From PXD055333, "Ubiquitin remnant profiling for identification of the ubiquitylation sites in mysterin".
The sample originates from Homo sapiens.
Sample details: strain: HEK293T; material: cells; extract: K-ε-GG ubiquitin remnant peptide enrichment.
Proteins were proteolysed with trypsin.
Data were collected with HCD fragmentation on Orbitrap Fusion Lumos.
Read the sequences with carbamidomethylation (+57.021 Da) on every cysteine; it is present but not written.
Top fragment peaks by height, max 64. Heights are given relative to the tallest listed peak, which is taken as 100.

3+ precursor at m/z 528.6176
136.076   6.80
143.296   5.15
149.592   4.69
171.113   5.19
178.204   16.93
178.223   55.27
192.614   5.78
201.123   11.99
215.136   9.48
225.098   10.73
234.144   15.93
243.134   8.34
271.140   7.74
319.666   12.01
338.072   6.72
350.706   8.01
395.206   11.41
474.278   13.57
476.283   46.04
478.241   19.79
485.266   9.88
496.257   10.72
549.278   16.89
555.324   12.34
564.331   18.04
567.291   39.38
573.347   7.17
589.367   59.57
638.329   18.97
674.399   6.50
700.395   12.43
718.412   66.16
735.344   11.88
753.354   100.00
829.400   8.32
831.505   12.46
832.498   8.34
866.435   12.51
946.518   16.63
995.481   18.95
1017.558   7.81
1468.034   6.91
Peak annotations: int. VA 171.113, b2 225.098, y2 234.144, int. LE 243.134, b7^2 319.666, y5-H2O^2 350.706, b4 395.206, y3 476.283, b5-H2O 478.241, b5 496.257, b6-H2O 549.278, b6 567.291, y4 589.367, b7 638.329, y5-H2O 700.395, y5 718.412, b8-H2O 735.344, b8 753.354, y6 831.505, b9 866.435, y7 946.518, b10 995.481, y8 1017.558
Possible sequences:
1. HSVATAADLELK[+114.0429]SK: 99%
Mods: a diglycine remnant of ubiquitin on K12
Calculated mass: 1582.8315 Da
Mass error: -0.3 ppm
Share of listed intensity explained: 71%
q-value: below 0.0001
Protein: Proteasome adapter and scaffold protein ECM29 (ECPAS, Q5VYK3)
Position in protein: 274-287
Protein's organism: Homo sapiens
Residues the ladder does not order: H1-S2, V3-A4, S13-K14